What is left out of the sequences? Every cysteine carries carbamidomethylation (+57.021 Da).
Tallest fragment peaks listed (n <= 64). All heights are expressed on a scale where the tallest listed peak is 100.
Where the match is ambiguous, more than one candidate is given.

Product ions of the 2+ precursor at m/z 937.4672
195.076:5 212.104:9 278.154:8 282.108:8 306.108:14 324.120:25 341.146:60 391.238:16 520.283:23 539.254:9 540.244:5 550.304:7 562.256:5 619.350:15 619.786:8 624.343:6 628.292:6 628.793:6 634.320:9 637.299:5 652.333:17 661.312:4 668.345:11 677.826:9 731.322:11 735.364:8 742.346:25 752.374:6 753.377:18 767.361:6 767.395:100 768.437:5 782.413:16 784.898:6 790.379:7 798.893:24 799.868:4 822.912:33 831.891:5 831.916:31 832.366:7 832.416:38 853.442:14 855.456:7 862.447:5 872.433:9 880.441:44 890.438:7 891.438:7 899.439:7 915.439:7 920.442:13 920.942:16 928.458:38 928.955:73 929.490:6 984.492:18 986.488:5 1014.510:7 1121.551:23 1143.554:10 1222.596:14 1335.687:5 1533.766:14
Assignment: NPEPTLTHMAYVELMK [confident, 99%]
Modified residues: none; Molecular formula: C83H132N20O25S2; Share of listed intensity explained: 82%; Order not fixed by the main ion series: P4-T5, M15-K16
Fragment ions:
b2-17: 195.076
b2: 212.104
y2: 278.154
b3-17: 324.120
b3: 341.146
y3: 391.238
y4: 520.283
b5: 539.254
int PTLTH: 550.304
y5: 619.350
b11-17^2: 619.786
b11^2: 628.292
b11^2 M+1: 628.793
b6-18: 634.320
b6: 652.333
y11^2: 668.345
b12^2: 677.826
b7-18: 735.364
b13^2: 742.346
b7: 753.377
y13^2: 767.395
y6: 782.413
b14-17^2: 790.379
b14^2: 798.893
y14-18^2: 822.912
y14^2: 831.916
y14^2 M+1: 832.416
y7: 853.442
a8: 862.447
b8-18: 872.433
y15^2: 880.441
b8: 890.438
b8 M+1: 891.438
parent-18^2: 928.458
parent-17^2: 928.955
y8: 984.492
y9: 1121.551
y10: 1222.596
y11: 1335.687
y13: 1533.766

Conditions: Material from Adineta vaga was analysed. The sample: material: whole animal soluble protein extract. Proteolysis: trypsin. Instrument for these spectra: timsTOF Pro.